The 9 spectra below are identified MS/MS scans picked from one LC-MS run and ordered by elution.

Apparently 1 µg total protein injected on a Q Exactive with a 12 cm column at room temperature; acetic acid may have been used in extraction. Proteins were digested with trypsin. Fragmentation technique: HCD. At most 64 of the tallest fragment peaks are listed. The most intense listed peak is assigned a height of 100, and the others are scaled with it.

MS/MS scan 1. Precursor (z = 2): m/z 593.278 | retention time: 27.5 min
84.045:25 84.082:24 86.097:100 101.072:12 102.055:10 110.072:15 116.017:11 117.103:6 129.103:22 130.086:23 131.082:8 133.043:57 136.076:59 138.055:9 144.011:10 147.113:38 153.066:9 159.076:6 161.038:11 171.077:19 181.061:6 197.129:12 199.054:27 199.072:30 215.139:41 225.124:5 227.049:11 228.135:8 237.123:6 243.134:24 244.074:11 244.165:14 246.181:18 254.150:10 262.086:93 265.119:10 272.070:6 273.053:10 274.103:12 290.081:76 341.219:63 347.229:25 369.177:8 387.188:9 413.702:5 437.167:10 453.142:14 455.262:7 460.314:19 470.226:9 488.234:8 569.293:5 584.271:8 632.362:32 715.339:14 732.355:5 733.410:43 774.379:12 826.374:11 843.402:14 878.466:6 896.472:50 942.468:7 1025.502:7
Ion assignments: 84.045 (imm E-18), 84.082 (imm K-17), 86.097 (imm L/I), 102.055 (imm E), 129.103 (y1-18), 130.086 (y1-17), 131.082 (internal TG-28), 133.043 (a1), 136.076 (imm Y), 147.113 (y1), 159.076 (internal TG), 197.129 (internal LT-18), 215.139 (internal LT), 237.123 (internal YT-28), 246.181 (y2), 262.086 (a2), 265.119 (internal YT), 272.070 (b2-18), 274.103 (internal TGD), 290.081 (b2), 347.229 (y3), 387.188 (internal TGDL), 437.167 (internal YTGD), 453.142 (b3), 460.314 (y4), 584.271 (precursor-18^2), 632.362 (y6), 733.410 (y7), 878.466 (y8-18), 896.472 (y8)
Rank 1: C[Carbamidomethyl]EYTGDLTVK
Confidence: 0.99
Theoretical neutral mass: 1184.5383 Da

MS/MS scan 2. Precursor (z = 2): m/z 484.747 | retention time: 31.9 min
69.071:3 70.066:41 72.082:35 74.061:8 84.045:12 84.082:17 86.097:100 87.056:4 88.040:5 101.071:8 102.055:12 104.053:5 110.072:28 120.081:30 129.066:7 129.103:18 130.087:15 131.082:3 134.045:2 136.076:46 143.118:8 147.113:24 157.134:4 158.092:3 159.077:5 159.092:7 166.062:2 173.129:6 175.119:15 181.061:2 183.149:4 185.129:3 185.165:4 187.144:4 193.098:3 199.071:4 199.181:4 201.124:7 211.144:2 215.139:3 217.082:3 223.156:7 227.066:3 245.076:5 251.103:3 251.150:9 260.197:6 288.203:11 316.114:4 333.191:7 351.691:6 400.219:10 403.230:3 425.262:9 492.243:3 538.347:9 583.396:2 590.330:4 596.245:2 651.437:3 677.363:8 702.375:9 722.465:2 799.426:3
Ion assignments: 84.082 (imm K-17), 86.097 (imm L/I), 101.071 (a2), 129.066 (b2), 129.103 (y1-18), 130.087 (y1-17), 136.076 (imm Y), 147.113 (y1), 159.092 (imm W), 333.191 (y2), 590.330 (y5), 677.363 (y6)
Rank 1: AGYSSGLWK
Confidence: 0.99
Theoretical neutral mass: 967.4763 Da
Probably mixed in: EDALLHLR, charge 2, m/z 483.77; its peaks: 175.119 (y1), 245.076 (b2), 288.203 (y2), 316.114 (b3), 425.262 (y3), 538.347 (y4), 722.465 (y6)

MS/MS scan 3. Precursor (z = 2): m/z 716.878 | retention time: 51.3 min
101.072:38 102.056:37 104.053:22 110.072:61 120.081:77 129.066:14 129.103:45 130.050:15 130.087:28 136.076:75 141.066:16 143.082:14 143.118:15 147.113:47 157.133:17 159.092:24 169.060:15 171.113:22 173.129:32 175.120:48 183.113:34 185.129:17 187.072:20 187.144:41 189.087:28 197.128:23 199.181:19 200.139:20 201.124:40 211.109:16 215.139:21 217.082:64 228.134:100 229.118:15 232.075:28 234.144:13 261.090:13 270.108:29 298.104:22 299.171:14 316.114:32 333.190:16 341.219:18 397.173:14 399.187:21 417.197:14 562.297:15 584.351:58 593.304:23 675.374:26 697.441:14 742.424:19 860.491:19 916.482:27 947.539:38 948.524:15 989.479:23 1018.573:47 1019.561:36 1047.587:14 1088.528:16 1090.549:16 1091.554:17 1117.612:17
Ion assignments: 101.072 (imm Q), 102.056 (a1), 136.076 (imm Y), 169.060 (b2-18), 175.120 (y1), 187.072 (b2), 298.104 (b3-18), 316.114 (b3), 397.173 (b4-18), 584.351 (y5), 697.441 (y6), 860.491 (y7), 947.539 (y8), 1018.573 (y9)
Rank 1: EGEVASYIPQLAR
Confidence: 0.99
Theoretical neutral mass: 1431.7358 Da

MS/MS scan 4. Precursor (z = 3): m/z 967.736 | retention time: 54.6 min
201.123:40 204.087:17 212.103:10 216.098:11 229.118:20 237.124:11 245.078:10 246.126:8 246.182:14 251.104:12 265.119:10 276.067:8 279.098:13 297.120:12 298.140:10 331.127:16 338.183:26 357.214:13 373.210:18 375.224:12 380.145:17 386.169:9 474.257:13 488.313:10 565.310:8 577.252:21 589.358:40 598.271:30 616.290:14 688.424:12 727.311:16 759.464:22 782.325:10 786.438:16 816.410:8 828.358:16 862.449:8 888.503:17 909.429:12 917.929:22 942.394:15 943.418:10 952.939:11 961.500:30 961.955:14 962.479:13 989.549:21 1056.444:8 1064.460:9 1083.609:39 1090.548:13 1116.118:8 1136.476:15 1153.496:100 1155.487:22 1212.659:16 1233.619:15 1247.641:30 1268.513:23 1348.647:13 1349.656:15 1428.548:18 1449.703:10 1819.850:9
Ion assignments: 201.123 (a2), 229.118 (b2), 298.140 (b3-18), 331.127 (internal SQD), 338.183 (y2), 380.145 (internal TYD), 577.252 (y9^2), 598.271 (y4), 727.311 (y5), 828.358 (y6), 942.394 (y7), 1056.444 (y8), 1064.460 (b10-18), 1136.476 (y9-17), 1153.496 (y9), 1268.513 (y10), 1428.548 (y11)
Rank 1: DISQDGTTYTYDLC[Carbamidomethyl]DPNNTEMEYR
Confidence: 0.90
Theoretical neutral mass: 2900.1753 Da

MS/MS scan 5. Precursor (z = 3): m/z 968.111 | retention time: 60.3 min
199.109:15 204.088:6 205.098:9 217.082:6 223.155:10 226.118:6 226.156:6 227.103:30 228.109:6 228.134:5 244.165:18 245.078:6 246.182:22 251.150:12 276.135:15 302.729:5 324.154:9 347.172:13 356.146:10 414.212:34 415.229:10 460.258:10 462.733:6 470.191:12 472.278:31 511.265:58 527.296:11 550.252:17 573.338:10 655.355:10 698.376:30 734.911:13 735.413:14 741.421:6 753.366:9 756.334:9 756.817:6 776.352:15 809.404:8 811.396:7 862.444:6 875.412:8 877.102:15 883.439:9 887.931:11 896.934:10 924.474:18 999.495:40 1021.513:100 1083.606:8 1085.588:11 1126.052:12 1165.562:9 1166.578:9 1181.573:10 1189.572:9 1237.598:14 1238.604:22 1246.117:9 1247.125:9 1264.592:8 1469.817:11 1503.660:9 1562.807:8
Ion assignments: 199.109 (internal EP-28), 205.098 (b2), 217.082 (internal ES), 227.103 (internal EP), 245.078 (internal DE), 246.182 (y2), 276.135 (b3), 324.154 (internal EPP), 347.172 (b4), 356.146 (internal EPE), 414.212 (y7^2), 460.258 (b5), 470.191 (internal PEEN), 472.278 (y4), 511.265 (y9^2), 550.252 (internal PPEPE), 573.338 (b6), 698.376 (y6), 809.404 (y7-18), 924.474 (y8), 1021.513 (y9), 1237.598 (y11), 1238.604 (y11 M+1)
Rank 1: GFAALLDESEPEENYSEPPEPEPEVK
Confidence: 0.90
Theoretical neutral mass: 2901.3080 Da

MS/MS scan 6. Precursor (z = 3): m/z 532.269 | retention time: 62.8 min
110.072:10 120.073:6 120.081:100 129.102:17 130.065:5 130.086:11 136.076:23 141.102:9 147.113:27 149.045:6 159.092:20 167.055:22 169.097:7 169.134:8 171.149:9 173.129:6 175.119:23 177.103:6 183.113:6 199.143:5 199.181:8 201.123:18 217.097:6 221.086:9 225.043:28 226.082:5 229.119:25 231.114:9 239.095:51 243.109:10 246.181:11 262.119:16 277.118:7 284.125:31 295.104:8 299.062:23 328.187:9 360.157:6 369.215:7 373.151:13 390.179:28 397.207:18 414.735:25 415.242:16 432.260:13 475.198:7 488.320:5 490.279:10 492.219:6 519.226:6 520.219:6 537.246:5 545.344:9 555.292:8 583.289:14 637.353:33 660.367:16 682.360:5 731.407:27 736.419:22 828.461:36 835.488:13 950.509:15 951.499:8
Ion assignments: 120.081 (imm F), 129.102 (y1-18), 130.086 (y1-17), 147.113 (y1), 159.092 (imm W), 246.181 (y2), 262.119 (b2), 284.125 (internal PAD), 373.151 (b3-17), 390.179 (b3), 397.207 (internal PADL), 414.735 (y7^2), 432.260 (y3), 520.219 (b4-17), 537.246 (b4), 545.344 (y4), 583.289 (internal PADLW), 660.367 (y5), 682.360 (internal PADLWV), 731.407 (y6), 828.461 (y7)
Rank 1: FNQFETPADLWVK
Confidence: 0.99
Theoretical neutral mass: 1593.7827 Da
Probably mixed in: IDVVFAMIR, charge 2, m/z 532.30; its peaks: 175.119 (y1), 229.119 (b2), 328.187 (b3), 490.279 (y4), 637.353 (y5), 736.419 (y6), 835.488 (y7), 950.509 (y8)

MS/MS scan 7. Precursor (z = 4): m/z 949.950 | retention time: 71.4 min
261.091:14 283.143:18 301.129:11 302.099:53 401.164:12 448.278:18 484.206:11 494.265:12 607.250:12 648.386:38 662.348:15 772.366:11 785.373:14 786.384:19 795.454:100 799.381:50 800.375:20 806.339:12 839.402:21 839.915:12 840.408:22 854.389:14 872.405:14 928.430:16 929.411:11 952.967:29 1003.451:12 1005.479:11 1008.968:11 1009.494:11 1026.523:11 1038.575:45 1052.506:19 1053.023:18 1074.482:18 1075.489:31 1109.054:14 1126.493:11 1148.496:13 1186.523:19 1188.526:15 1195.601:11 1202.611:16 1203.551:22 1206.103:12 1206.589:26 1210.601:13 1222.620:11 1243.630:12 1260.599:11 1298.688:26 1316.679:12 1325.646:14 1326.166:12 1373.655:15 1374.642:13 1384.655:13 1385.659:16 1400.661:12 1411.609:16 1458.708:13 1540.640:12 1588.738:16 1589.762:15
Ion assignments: 302.099 (b3), 401.164 (b4), 484.206 (b5-18), 607.250 (internal PEHEN), 648.386 (y6), 795.454 (y7), 839.915 (y15^2), 952.967 (y17^2), 1038.575 (y10), 1052.506 (y19^2), 1109.054 (y20^2), 1148.496 (b11), 1298.688 (y12)
Rank 1: DGEVTMNSTNVETTTIAQPEHENPYGSVFGGFLVR
Confidence: 0.90
Theoretical neutral mass: 3795.7686 Da

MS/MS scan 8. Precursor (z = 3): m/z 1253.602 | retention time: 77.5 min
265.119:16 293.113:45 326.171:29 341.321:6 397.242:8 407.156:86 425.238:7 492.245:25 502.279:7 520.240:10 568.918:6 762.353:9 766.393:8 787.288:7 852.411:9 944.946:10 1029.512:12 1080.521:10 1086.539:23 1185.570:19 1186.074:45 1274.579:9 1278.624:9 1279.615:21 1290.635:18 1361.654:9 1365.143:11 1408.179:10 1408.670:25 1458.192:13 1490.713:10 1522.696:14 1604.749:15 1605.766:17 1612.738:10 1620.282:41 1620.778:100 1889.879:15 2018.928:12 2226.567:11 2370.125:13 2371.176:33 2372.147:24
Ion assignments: 265.119 (a2), 293.113 (b2), 326.171 (internal PVE), 407.156 (b3), 425.238 (internal PVEV), 492.245 (a4), 502.279 (y4), 520.240 (b4), 762.353 (y6), 944.946 (y17^2), 1029.512 (y9), 1086.539 (y10), 1185.570 (y22^2), 1186.074 (y22^2 M+1), 1278.624 (y24^2), 1290.635 (y12), 1361.654 (y13), 1408.179 (y27^2), 1408.670 (y27^2 M+1), 1490.713 (y14), 1604.749 (y15), 1605.766 (y15 M+1), 1620.282 (y31^2), 1620.778 (y31^2 M+1), 2370.125 (y22)
Rank 1: YENIPVEVSGDSVPAAIEHFNEAGFGPAVMENVNR
Confidence: 0.90
Theoretical neutral mass: 3757.7682 Da

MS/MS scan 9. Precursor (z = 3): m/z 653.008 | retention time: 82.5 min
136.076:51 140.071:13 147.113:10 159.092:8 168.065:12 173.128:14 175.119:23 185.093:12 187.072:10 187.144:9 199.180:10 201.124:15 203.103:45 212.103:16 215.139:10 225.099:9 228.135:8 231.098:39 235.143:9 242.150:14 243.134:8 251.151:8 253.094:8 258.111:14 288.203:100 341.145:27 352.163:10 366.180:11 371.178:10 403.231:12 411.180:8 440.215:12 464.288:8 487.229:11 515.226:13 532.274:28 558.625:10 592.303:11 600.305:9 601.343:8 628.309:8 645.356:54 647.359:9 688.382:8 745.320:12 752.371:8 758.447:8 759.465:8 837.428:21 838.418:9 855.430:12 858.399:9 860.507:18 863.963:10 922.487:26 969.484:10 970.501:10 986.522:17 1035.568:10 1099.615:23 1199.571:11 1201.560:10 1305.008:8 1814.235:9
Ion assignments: 136.076 (imm Y), 175.119 (y1), 203.103 (a2), 215.139 (internal LE-28), 225.099 (internal DH-28), 228.135 (internal LN), 231.098 (b2), 243.134 (internal LE), 251.151 (internal HI), 253.094 (internal DH), 288.203 (y2), 352.163 (internal VDH), 366.180 (internal DHI), 403.231 (y3), 515.226 (internal YVDH), 532.274 (y4), 645.356 (y5), 745.320 (b6), 758.447 (y6), 858.399 (b7), 863.963 (y14^2), 986.522 (y8), 1099.615 (y9), 1199.571 (b10)
Rank 1: TEYVDHILNNLLEDIR
Confidence: 0.99
Theoretical neutral mass: 1955.9953 Da